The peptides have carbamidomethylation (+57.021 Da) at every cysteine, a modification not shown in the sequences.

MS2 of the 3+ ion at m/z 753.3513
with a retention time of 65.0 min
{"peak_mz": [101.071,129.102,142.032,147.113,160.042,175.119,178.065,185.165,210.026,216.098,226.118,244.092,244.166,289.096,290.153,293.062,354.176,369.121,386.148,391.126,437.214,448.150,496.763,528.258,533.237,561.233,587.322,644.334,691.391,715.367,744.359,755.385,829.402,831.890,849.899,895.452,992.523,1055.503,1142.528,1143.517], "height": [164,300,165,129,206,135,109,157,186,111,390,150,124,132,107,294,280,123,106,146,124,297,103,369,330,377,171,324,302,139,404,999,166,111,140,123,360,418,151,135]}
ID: NEM[Oxidation]GIPQQTTSPENAGPQNTK, 99%
Modified residues: oxidation on M3; Chemical formula: C91H148N28O37S; Monoisotopic mass: 2257.0281 Da; Precursor mass error: +1.8 ppm; Matched intensity: 49%; Backbone bonds with an ion: 11 of 20; Protein: Disks large-associated protein 5 (DLGAP5, Q15398); Residues: 652-672; Precursor neutral mass: 2257.032 Da; Order not fixed by the main ion series: N1-E2, P6-T10, P12-E13, P17-T20
Fragment matches: y1 = 147.113 | y5 = 587.322 | y6 = 644.334 | y7 = 715.367 | y8 = 829.402 | y10 = 1055.503 | y10 2+ = 528.258 | y11 = 1142.528 | b2 = 244.092 | b3 = 391.126 | b4 = 448.150 | b5 = 561.233 | y1-H2O = 129.102 | a2 = 216.098 | a5 = 533.237 | internal AGP = 226.118 | internal PQQ = 354.176 | imm Q = 101.071

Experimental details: The sample was taken from Homo sapiens. The sample: strain: primary erythroid progenitor (CFU-E) cells; material: whole cell lysate; clinical group: healthy donor; treatment: unstimulated, growth factor deprived; method: label-free LC-MS/MS, Q Exactive. Proteolytic enzyme: trypsin. Fragmentation | HCD.